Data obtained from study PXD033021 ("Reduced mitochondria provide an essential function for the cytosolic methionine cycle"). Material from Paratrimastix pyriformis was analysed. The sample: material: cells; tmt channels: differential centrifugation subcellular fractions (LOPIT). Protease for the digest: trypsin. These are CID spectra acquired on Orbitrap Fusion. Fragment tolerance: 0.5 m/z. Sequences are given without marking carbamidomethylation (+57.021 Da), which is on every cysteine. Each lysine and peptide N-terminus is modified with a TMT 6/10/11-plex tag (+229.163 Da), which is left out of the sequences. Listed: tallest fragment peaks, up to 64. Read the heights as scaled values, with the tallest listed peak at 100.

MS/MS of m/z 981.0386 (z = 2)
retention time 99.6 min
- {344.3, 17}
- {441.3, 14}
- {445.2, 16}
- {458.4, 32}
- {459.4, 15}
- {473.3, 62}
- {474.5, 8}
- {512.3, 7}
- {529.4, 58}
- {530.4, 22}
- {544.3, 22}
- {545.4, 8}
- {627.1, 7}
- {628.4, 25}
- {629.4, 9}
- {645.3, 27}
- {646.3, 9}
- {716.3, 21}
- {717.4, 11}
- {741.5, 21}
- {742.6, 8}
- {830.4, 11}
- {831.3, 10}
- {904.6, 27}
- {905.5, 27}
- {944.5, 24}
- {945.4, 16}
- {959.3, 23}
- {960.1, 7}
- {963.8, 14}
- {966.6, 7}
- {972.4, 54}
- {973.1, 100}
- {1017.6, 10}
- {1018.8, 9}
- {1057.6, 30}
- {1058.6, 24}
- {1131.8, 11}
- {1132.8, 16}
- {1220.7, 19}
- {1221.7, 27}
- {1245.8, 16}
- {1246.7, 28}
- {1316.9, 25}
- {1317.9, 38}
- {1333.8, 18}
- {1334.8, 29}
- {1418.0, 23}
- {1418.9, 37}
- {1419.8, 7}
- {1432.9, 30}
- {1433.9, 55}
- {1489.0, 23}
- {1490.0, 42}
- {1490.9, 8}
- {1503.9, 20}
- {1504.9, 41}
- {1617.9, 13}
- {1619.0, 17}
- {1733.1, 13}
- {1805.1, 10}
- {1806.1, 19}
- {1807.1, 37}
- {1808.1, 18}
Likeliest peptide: NEATANNIYLVAPSVR
Confidence in the match: very strong, 99%
Calculated monoisotopic mass: 1960.0581 Da; Intensity explained: 52%; Backbone bonds with an ion: 12 of 15; From protein: S-adenosyl-L-methionine-dependent methyltransferases superfamily protein (PAPYR_4433, A0ABQ8UN05); Taxon: Paratrimastix pyriformis
What each peak is: {"458.4": "y4+", "529.4": "y5+", "741.5": "y7+", "904.6": "y8+", "1017.6": "y9+", "1131.8": "y10+", "1245.8": "y11+", "1316.9": "y12+", "1489.0": "y14+", "1617.9": "y15+", "344.3": "b1+", "473.3": "b2+", "544.3": "b3+", "645.3": "b4+", "716.3": "b5+", "830.4": "b6+", "944.5": "b7+", "1057.6": "b8+", "1220.7": "b9+", "1333.8": "b10+", "1432.9": "b11+", "1503.9": "b12+", "441.3": "y4-NH3+", "512.3": "y5-NH3+", "445.2": "a2+", "628.4": "b4-NH3+ or y6+", "972.4": "prec-H2O++", "530.4": "y5+ M+1", "545.4": "b3+ M+1", "646.3": "b4+ M+1", "717.4": "b5+ M+1", "742.6": "y7+ M+1", "945.4": "b7+ M+1", "1058.6": "b8+ M+1"}